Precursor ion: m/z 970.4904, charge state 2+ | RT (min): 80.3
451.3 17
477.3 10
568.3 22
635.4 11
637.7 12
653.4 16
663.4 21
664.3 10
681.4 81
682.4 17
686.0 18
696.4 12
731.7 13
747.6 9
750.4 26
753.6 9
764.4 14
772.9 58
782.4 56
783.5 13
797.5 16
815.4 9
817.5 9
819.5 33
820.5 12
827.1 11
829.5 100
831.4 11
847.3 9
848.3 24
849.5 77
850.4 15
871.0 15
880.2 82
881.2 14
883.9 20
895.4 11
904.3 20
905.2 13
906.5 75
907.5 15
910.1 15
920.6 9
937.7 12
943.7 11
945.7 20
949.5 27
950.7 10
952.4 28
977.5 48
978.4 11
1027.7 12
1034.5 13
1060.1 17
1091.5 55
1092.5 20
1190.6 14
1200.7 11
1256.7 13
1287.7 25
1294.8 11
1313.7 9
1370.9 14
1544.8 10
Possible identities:
- [TMTpro]-GDWSVGAPGGVQEITY	secure
Taxon: Homo sapiens
Measured neutral mass: 1938.966 Da
Peptide ends: one end was not made by the enzyme
Residues the ladder does not order: G1-D2, P8-V11, Q12-E13, I14-Y16
Annotation: 653.4 y5; 1034.5 y10; 1091.5 y11; 1190.6 y12; 477.3 b2; 663.4 b3; 750.4 b4; 849.5 b5; 906.5 b6; 977.5 b7; 1287.7 b11; 1544.8 b13; 831.4 b5-H2O; 635.4 a3; 949.5 a7; 664.3 b3 isotope; 850.4 b5 isotope; 907.5 b6 isotope; 978.4 b7 isotope; 1092.5 y11 isotope

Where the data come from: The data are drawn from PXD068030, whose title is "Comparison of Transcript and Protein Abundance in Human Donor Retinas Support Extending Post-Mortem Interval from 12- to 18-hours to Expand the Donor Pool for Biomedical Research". Species sampled: Homo sapiens. Sample details: material: retina (macular punch inferior to fovea); mixed in multiplex: post-mortem interval 12 h and 18 h, 7 donors; fraction: high pH fraction 21% acetonitrile. The peptides result from digestion with trypsin. The instrument in this experiment was Orbitrap Eclipse; ions were fragmented by CID. Expect fragment mass errors of up to 0.5 m/z.